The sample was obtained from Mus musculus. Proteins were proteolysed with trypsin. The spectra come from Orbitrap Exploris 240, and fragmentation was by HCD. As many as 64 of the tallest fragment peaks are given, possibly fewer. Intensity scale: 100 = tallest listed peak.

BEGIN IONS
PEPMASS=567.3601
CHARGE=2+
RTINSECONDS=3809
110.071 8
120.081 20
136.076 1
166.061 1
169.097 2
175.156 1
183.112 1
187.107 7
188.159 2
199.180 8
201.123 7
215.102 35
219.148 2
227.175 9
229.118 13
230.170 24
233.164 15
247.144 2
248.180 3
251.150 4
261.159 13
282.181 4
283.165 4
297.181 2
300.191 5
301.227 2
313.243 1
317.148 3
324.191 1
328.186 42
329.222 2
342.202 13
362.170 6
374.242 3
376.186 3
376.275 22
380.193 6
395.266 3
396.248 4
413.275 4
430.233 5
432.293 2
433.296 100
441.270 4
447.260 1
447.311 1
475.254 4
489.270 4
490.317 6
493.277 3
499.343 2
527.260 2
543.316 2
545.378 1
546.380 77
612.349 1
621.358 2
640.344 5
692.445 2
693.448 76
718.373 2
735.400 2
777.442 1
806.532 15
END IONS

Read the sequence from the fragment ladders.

The precursor ion at m/z 567.3601 carries charge 2+, so its neutral mass is 1132.706 Da.

The y-ion series, read from the C-terminus, with a start of 19.018 (water plus a proton):
y1 376.275: +357.257 = K(+229.16)
y2 433.296: +57.021 = G
y3 546.380: +113.084 = L/I
y4 693.448: +147.068 = F
y5 806.532: +113.084 = L/I
Gap from the last y ion to MH+: 327.18 = residues not identified by this step

b series, N-terminal residue first, counted from a proton (1.007):
b2 215.102: +214.095 = a gap that fits D + V (order open)
b3 328.186: +113.084 = L/I
b4 441.270: +113.084 = L/I

Result: (214.095 Da)LLFLGK[TMT6plex], incomplete where a mass is shown. Mass does not tell L from I, so L stands for either.

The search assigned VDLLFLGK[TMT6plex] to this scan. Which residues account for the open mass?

214.095 Da is VD, whose residues add up to 214.095.
Whole peptide: calculated 1132.706 Da, measured 1132.706.

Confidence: firm, 99%
Peak identities:
ion	m/z
y1	376.275
y2	433.296
y3	546.380
y4	693.448
y5	806.532
b2	215.102
b3	328.186
b4	441.270
a2	187.107
a3	300.191
a4	413.275
internal LL-CO	199.180
internal DL-CO	201.123
internal LL	227.175
internal DL	229.118
internal LF-CO	233.164
internal LF	261.159
internal DLL	342.202
internal LLF	374.242
internal DLLF	489.270
immonium F	120.081
whole tag	230.170